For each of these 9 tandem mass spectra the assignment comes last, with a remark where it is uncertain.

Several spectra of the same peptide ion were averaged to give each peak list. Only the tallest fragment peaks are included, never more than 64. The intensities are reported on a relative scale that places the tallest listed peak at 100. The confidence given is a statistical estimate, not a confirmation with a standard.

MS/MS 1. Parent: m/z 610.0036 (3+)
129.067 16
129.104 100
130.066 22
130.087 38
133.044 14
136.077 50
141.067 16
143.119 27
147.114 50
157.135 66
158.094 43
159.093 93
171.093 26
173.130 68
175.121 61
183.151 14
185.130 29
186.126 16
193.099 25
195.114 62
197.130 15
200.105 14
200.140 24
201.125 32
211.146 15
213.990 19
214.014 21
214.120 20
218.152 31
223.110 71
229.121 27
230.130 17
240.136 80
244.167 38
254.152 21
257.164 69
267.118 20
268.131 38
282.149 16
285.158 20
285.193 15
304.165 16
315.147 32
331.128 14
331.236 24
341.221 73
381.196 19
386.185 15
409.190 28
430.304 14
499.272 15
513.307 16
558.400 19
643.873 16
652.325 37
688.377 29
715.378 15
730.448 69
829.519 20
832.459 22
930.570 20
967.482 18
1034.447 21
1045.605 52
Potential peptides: {"[+57.0215]-QVWAGAIDTVGDKVLAK": "near certain"}
Species: Escherichia coli
Fragment matches: 129.104 -> y1-H2O+, 159.093 -> imm(W), 730.448 -> y7+, 257.164 -> a2+, 1045.605 -> y10+, 147.114 -> y1+, 158.094 -> a1+, 130.087 -> y1-NH3+, 268.131 -> b2-NH3+, 652.325 -> b6-H2O+, 201.125 -> y2-NH3+, 315.147 -> internal-WAG, 218.152 -> y2+, 200.140 -> y2-H2O+, 331.236 -> y3+, 930.570 -> y9+, 285.158 -> b2+, 829.519 -> y8+, 558.400 -> y5+, 643.873 -> y13++, 386.185 -> internal-WAGA, 430.304 -> y4+, 200.105 -> internal-AGA

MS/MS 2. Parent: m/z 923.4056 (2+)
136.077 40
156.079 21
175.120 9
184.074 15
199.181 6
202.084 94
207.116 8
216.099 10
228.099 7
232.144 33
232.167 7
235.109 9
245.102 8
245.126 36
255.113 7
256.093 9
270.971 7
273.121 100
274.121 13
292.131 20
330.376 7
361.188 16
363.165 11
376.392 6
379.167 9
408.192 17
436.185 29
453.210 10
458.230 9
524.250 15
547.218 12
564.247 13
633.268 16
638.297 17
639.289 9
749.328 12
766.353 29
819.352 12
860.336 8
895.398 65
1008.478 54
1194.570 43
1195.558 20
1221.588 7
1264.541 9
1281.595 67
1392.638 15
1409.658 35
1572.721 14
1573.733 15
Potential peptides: {"[+58.0055]-SGAYQSWIEQNYEGR": "near certain"}
Species: Escherichia coli
Fragment matches: 1281.595 -> y10+, 895.398 -> y7+, 1008.478 -> y8+, 1194.570 -> y9+, 136.077 -> imm(Y), 1409.658 -> y11+, 232.144 -> y2+, 766.353 -> y6+, 292.131 -> internal-YQ, 1195.558 -> y9+ iso1, 638.297 -> y5+, 361.188 -> y3+, 524.250 -> y4+, 1573.733 -> y12+ iso1, 1392.638 -> y11-NH3+, 1572.721 -> y12+, 274.121 -> internal-SW, 547.218 -> b5-H2O+, 749.328 -> y6-NH3+, 363.165 -> internal-AYQ, 216.099 -> internal-QS, 175.120 -> y1+, 639.289 -> y5+ iso1, 256.093 -> b3-H2O+, 235.109 -> internal-AY, 379.167 -> internal-YQS, 207.116 -> internal-AY-CO

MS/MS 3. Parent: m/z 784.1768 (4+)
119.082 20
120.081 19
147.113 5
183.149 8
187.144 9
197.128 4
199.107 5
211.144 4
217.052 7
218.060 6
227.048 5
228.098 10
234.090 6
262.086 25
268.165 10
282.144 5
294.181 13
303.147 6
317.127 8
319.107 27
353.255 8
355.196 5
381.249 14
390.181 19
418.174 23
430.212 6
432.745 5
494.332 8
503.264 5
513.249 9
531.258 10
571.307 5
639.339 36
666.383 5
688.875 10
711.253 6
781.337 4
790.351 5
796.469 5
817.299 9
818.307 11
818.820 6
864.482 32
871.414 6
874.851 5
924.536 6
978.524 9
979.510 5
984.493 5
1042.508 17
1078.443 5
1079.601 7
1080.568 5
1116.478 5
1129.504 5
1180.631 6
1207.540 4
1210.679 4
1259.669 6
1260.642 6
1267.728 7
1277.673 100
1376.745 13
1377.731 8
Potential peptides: {"TFGTITIAEPIGIIC[+57.0215]GIVPTTNPTSTAIFK": "very likely"}
Species: Escherichia coli
Fragment matches: 1277.673 -> y12+, 639.339 -> y12++, 864.482 -> y8+, 120.081 -> imm(F), 381.249 -> internal-PIGI, 294.181 -> y2+, 1376.745 -> y13+, 688.875 -> y13++, 268.165 -> internal-PIG, 978.524 -> y9+, 1377.731 -> y13+ iso1, 494.332 -> internal-PIGII, 430.212 -> internal-C[+57.0215]GIV, 1260.642 -> y12-NH3+, 1180.631 -> y11+, 1259.669 -> y12-H2O+, 666.383 -> y6+, 432.745 -> y8++, 147.113 -> y1+, 571.307 -> internal-PTSTAI

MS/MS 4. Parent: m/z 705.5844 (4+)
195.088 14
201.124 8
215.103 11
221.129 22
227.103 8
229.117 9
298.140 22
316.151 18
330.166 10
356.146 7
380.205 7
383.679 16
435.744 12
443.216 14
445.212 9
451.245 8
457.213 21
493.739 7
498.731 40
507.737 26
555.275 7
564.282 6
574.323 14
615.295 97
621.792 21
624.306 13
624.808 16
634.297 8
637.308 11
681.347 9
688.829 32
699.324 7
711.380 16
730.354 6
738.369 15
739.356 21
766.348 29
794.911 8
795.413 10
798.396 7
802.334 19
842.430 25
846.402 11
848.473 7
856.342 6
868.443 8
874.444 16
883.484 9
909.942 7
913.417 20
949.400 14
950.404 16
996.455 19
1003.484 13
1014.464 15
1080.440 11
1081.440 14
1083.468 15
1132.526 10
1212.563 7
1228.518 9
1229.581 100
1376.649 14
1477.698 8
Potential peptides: {"GHK[+58.0055]AGEEFTIDVTFPEEYHAENLK": "very likely"}
Species: Escherichia coli
Fragment matches: 1229.581 -> y10+, 615.295 -> y10++, 688.829 -> y11++, 298.140 -> internal-DVT-H2O, 739.356 -> y12++, 316.151 -> internal-DVT, 874.444 -> y7+, 711.380 -> y6+, 195.088 -> b2+, 1376.649 -> y11+, 574.323 -> y5+, 1003.484 -> y8+, 846.402 -> y14++, 1132.526 -> y9+, 330.166 -> internal-TID, 1477.698 -> y12+, 356.146 -> internal-PEE, 1212.563 -> y10-NH3+, 493.739 -> y8-NH3++, 730.354 -> y12-H2O++

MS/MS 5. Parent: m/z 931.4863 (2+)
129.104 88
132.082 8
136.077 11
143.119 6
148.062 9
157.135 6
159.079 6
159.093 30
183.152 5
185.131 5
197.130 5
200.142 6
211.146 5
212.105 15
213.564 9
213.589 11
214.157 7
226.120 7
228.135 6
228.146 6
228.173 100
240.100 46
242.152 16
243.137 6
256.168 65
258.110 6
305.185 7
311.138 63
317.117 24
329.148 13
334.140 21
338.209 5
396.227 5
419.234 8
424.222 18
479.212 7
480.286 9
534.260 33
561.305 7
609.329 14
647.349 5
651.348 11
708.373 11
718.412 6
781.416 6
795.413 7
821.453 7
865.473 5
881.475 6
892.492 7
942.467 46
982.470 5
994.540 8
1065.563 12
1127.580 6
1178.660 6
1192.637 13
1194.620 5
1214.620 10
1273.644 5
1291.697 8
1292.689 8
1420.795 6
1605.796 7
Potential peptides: {"[+58.0055]-EAAIQVSNVAIFNAATGK": "very likely"}
Species: Escherichia coli
Fragment matches: 129.104 -> y1-H2O+, 1192.637 -> y12+, 708.373 -> y7+, 1292.689 -> y13+ iso1, 1291.697 -> y13+, 892.492 -> y9+, 821.453 -> y8+, 305.185 -> y3+, 561.305 -> y6+

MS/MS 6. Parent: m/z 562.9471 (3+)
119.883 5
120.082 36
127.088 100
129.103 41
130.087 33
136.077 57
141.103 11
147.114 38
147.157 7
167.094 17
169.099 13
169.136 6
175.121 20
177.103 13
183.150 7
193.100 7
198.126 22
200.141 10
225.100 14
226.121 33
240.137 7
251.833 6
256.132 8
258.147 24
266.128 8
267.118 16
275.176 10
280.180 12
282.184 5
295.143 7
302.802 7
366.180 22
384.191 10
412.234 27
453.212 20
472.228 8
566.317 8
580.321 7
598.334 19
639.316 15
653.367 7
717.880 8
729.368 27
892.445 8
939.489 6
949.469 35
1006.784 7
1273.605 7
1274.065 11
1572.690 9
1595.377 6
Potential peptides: {"[+57.0215]-PASASPAVGYMSVHQK": "near certain"}
Species: Escherichia coli
Fragment matches: 127.088 -> a1+, 136.077 -> imm(Y), 129.103 -> y1-H2O+, 147.114 -> y1+, 949.469 -> y8+, 130.087 -> y1-NH3+, 226.121 -> b2+, 412.234 -> y3+, 258.147 -> y2-NH3+, 198.126 -> a2+, 366.180 -> b4-H2O+, 453.212 -> b5-H2O+, 598.334 -> y5+, 639.316 -> b7+, 169.099 -> internal-PA, 141.103 -> internal-PA-CO, 275.176 -> y2+, 384.191 -> b4+, 266.128 -> internal-HQ, 892.445 -> y7+, 256.132 -> internal-ASP, 580.321 -> y5-H2O+, 295.143 -> b3-H2O+

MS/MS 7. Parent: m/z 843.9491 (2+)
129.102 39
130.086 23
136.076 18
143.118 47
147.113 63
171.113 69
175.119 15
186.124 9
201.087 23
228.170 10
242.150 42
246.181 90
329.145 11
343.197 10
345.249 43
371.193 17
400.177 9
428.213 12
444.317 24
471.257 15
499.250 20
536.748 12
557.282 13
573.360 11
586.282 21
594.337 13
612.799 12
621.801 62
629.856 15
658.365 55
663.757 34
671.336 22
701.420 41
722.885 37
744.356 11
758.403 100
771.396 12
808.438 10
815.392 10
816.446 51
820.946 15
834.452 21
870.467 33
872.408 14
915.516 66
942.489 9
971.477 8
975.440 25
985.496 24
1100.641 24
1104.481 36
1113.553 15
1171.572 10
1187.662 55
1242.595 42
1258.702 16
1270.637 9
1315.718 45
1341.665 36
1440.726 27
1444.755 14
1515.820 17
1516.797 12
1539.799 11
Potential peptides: {"AVAEGASK[+58.0055]VDGAEVVVK": "near certain"}
Species: Escherichia coli
Fragment matches: 246.181 -> y2+, 171.113 -> b2+, 915.516 -> y9+, 147.113 -> y1+, 816.446 -> y8+, 143.118 -> a2+, 345.249 -> y3+, 242.150 -> b3+, 701.420 -> y7+, 129.102 -> y1-H2O+, 444.317 -> y4+, 130.086 -> y1-NH3+, 586.282 -> b7+, 499.250 -> b6+, 371.193 -> b4+, 471.257 -> a6+, 428.213 -> b5+, 1516.797 -> y15+, 329.145 -> internal-AEGA, 573.360 -> y5+, 808.438 -> y16++, 343.197 -> a4+, 228.170 -> y2-H2O+

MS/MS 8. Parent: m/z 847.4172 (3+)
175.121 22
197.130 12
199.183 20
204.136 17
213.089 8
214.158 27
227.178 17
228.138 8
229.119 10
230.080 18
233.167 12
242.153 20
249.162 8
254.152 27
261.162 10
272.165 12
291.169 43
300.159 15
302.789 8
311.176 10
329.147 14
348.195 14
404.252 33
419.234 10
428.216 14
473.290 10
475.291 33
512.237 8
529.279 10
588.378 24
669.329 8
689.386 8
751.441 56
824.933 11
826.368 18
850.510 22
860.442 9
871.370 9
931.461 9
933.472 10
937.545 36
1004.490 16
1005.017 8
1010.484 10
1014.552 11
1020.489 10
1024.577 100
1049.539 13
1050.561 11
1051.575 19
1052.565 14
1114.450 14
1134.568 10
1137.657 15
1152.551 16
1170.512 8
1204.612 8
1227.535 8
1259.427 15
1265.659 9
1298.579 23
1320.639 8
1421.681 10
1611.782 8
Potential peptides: {"AIDQAELM[+57.0215]AD[+57.0215]CQISSVYLALSGK": "toss-up", "AIDQAE[+57.0215]LM[+57.0215]ADCQISSVYLALSGK": "toss-up", "[+57.0215]-AIDQAELM[+57.0215]ADCQISSVYLALSGK": "long shot", "AIDQAE[+57.0215]LMAD[+57.0215]CQISSVYLALSGK": "long shot"}
The fragments leave the site open.
Species: Escherichia coli
Fragment matches for the leading candidate: 1024.577 -> y10+, 751.441 -> y7+, 291.169 -> y3+, 937.545 -> y9+, 404.252 -> y4+, 475.291 -> y5+, 214.158 -> internal-QI-CO, 588.378 -> y6+, 850.510 -> y8+, 242.153 -> internal-QI, 204.136 -> y2+, 1137.657 -> y11+, 300.159 -> b3+, 329.147 -> internal-QAE, 428.216 -> b4+, 348.195 -> internal-YLA, 272.165 -> a3+, 229.119 -> internal-ID

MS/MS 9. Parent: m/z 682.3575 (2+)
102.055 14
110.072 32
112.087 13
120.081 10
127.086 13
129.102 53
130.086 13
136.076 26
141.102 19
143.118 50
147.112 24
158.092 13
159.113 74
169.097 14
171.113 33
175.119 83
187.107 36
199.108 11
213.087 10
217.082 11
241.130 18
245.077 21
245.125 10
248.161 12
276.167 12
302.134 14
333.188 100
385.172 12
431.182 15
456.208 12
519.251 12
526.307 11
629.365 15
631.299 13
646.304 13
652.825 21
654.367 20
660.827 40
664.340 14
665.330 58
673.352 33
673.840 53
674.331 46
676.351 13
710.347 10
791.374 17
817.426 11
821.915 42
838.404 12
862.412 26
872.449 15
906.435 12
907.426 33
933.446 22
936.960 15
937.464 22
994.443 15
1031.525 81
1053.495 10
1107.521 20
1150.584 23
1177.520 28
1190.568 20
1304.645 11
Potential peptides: {"[+57.0215]-RGGVVQYVDASR": "near certain"}
Species: Escherichia coli
Fragment matches: 333.188 -> y3+, 175.119 -> y1+, 1031.525 -> b9+, 673.840 -> prec-NH3++, 674.331 -> prec-NH3++ iso1, 673.352 -> prec-H2O++, 136.076 -> imm(Y), 1150.584 -> y11+, 937.464 -> y8+, 654.367 -> b6+, 112.087 -> imm(R-NH3), 158.092 -> y1-NH3+, 838.404 -> y7+, 526.307 -> b5+, 817.426 -> b7+, 245.125 -> y2-NH3+, 710.347 -> y6+

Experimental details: Sample origin: Escherichia coli. The fragments were produced by HCD.